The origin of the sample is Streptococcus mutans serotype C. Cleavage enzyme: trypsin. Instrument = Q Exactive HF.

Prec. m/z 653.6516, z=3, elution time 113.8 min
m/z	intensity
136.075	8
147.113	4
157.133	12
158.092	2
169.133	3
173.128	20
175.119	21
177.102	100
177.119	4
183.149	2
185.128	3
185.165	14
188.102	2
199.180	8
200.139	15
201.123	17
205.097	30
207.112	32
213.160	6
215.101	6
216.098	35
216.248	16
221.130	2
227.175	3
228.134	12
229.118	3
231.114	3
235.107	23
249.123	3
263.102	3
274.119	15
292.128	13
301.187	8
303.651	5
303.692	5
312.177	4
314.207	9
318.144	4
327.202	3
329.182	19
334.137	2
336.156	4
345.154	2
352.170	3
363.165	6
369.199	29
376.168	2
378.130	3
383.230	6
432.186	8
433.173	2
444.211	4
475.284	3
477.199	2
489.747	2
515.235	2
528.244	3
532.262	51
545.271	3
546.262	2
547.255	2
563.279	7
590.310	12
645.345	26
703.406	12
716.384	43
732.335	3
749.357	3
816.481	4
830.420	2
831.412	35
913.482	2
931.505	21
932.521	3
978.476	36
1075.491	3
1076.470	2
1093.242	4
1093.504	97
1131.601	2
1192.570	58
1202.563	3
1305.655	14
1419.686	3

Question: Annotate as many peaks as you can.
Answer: 175.119 = y1 +R; 312.177 = y2 +H; 369.199 = y3 +G; 532.262 = y4 +Y; 645.345 = y5 +L; 716.384 = y6 +A; 831.412 = y7 +D; 978.476 = y8 +F; 489.747 = y8++; 1093.504 = y9 +D; 547.255 = y9++; 1192.570 = y10 +V; 1305.655 = y11 +L; 1419.686 = y12 +N; 205.097 = b2 +GF; 292.128 = b3 +S; 158.092 = y1-NH3; 352.170 = y3-NH3; 515.235 = y4-NH3; 1075.491 = y9-H2O; 1076.470 = y9-NH3; 274.119 = b3-H2O; 749.357 = b7-H2O; 177.102 = a2; 157.133 = AL-CO internal; 185.128 = AL internal; 185.165 = LV-CO internal; 188.102 = TN-CO internal; 200.139 = NL-CO internal; 207.112 = FS-CO internal; 213.160 = LV internal; 215.101 = VD internal; 216.098 = TN internal; 221.130 = FT-CO internal; 228.134 = NL internal; 231.114 = FT-H2O internal; 235.107 = FS internal; 249.123 = FT internal; 263.102 = DF internal; 318.144 = SFT-H2O internal; 327.202 = NLV internal; 329.182 = TNL internal; 334.137 = FDA internal; 336.156 = SFT internal; 345.154 = FTN-H2O internal; 363.165 = FTN internal; 378.130 = DFD internal; 477.199 = VDFD internal; 136.075 = imm. Y

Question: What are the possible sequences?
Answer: GFSFTNLVDFDALYGHR [firm]

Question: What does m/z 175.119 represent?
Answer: The identity of the m/z 175.119 peak is y1: the last residue (R), charge 1+.

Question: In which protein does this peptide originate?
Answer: Phosphopentomutase (deoB, Q8DTU0), residues 288 to 304.